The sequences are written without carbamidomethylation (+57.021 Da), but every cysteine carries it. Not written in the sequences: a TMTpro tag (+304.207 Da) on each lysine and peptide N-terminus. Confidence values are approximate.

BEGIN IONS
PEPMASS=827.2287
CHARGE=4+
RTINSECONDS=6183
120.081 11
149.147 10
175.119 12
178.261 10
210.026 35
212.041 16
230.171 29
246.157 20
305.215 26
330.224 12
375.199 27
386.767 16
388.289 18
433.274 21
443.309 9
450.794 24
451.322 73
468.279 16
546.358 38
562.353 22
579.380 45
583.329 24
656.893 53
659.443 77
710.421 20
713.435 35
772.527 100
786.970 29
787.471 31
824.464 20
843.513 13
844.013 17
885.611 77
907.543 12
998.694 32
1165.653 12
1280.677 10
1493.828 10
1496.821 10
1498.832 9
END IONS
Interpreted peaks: imm. F (120.081), y1 (175.119), y2 (246.157), cleaved tag (305.215), y3 (375.199), b2^2 (450.794), b1 (468.279), y8^2 (583.329), b6^2 (656.893), b7^2 (713.435), b8^2 (786.970), b8^2 M+1 (787.471), b9^2 (843.513), b9^2 M+1 (844.013), b10^2 (907.543), y8 (1165.653), y9 (1280.677)
Rank 1: YKPVTDLFLQLVDSGKVDEAR
Est. probability: 99%
PTMs: only the fixed ones; Formula: C132[13C]21H248N30[15N]6O43; Error: +0.1 ppm; Intensity explained: 34%; Backbone bonds with an ion: 12 of 20; Species: Mus musculus; Observed mass: 3304.886 Da; Peptide ends: one end was not made by the enzyme

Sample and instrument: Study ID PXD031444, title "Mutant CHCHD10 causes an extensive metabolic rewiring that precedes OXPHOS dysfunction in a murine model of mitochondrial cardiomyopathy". This sample is of Mus musculus origin. Recorded for this sample: material: heart. The proteins underwent trypsin digestion. Instrument and fragmentation method: Orbitrap Fusion Lumos, HCD.